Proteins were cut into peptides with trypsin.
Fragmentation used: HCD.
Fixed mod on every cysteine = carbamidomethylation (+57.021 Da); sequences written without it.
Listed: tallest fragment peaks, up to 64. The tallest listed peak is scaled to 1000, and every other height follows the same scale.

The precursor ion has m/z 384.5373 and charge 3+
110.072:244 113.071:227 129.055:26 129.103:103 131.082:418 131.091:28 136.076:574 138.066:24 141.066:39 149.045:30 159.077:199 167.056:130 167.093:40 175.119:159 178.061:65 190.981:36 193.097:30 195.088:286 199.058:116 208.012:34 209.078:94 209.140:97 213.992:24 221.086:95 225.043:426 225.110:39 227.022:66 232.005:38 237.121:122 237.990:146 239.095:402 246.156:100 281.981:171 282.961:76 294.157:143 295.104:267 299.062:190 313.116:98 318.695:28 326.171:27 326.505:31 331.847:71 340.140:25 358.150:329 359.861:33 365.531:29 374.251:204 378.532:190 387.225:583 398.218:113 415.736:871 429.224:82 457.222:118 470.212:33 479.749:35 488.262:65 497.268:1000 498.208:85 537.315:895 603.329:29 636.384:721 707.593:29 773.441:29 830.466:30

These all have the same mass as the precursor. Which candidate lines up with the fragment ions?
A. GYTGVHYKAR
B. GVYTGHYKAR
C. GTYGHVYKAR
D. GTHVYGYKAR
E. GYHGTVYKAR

Option C.

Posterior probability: 99%
Annotated peaks:
  497.268 y8++
  537.315 y4
  415.736 y7++
  636.384 y5
  387.225 y6++
  136.076 immonium Y
  131.082 a2
  358.150 internal YGH
  195.088 internal GH
  110.072 immonium H
  374.251 y3
  159.077 b2
  378.532 p-H2O+++
  175.119 y1
  294.157 internal GHV
  457.222 internal YGHV
  246.156 y2
  498.208 b5-H2O
  331.847 y8+++
  167.093 internal GH-CO
  141.066 b2-H2O
  830.466 y7
  365.531 y9+++
  773.441 y6
  318.695 y5++